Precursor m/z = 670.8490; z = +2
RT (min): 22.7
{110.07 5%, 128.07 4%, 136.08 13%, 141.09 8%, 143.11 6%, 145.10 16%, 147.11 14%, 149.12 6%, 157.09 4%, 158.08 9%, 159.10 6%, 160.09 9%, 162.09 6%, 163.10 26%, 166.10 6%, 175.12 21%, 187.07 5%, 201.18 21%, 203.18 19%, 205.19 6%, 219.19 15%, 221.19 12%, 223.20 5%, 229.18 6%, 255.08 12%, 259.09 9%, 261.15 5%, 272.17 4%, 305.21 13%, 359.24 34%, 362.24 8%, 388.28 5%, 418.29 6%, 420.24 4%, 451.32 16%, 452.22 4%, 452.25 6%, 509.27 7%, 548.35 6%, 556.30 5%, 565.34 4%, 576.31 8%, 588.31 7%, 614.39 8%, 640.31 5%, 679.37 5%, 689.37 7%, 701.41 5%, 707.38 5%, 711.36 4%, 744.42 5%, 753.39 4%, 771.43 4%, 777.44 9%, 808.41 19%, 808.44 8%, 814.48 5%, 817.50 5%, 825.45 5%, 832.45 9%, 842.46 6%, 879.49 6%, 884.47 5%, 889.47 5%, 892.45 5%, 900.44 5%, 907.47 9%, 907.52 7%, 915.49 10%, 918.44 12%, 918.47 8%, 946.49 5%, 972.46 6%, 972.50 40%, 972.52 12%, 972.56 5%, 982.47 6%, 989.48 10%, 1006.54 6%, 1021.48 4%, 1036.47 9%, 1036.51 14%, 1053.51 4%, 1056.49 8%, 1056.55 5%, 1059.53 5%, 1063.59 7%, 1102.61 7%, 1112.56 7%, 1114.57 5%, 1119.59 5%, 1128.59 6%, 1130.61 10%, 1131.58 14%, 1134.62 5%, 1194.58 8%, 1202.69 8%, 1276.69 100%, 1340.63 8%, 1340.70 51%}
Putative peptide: (+304.21)-GM(+15.99)MLNDALR (confidence 0.90)
Mods: an iTRAQ 8-plex tag on the N-terminus and oxidation on M2 | Formula: C48[13C]7H97N16[15N]O17S2 | Bonds covered: 7 of 8 | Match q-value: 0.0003 | Protein: Large ribosomal subunit protein uL22 (rpl22, A0A097QTH0) | Taxon: Thermococcus eurythermalis | Neutral mass: 1339.683 Da
Ions assigned:
175.12,y1
359.24,y3
588.31,y5
701.41,y6
832.45,y7
362.24,b1
509.27,b2
640.31,b3
753.39,b4
982.47,b6
1053.51,b7
576.31,b3-CH4SO
918.47,b6-CH4SO
1036.47,b7-NH3
1340.70,parent

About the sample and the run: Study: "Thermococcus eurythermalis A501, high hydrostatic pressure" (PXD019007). Source species: Thermococcus eurythermalis. The sample: strain: A501; material: cells; medium: Thermococcales rich medium; genome: CP008887-CP008888. Proteins were proteolysed with trypsin. Instrument | TripleTOF 5600.